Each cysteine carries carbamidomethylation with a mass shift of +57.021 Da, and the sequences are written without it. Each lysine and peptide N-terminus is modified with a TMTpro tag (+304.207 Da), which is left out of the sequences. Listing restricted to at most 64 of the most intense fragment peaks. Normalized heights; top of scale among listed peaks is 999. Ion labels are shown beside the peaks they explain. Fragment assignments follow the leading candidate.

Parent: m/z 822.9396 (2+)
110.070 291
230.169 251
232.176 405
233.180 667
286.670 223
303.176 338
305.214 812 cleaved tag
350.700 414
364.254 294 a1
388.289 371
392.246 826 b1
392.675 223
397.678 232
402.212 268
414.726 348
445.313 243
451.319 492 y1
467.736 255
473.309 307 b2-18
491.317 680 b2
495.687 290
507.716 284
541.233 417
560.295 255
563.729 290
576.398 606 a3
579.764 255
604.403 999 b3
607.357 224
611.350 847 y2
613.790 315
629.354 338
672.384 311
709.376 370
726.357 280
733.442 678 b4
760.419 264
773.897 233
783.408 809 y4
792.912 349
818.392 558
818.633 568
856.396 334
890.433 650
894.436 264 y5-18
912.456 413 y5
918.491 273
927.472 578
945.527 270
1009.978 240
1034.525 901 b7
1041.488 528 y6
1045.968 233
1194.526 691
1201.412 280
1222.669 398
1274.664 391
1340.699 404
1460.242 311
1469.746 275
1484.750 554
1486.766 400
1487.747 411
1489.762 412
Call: SVIEEGDCK
Match probability: 99%
Chemical formula: C57[13C]14H119N13[15N]4O24S; Intensity explained: 35%; Backbone bonds with an ion: 7 of 8; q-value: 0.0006; Protein's organism: Homo sapiens; Neutral mass: 1643.865 Da; Specificity: one end was not made by the enzyme; Order not shown by the fragments: G6-D7

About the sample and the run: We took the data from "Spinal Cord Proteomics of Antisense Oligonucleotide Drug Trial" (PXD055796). Taxonomy: Homo sapiens. The sample: run type: fraction series; material: spinal cord tissue; extract: high-pH reversed-phase peptide fraction; fraction: 55. Cleaved with trypsin. Measured on Orbitrap Astral (HCD).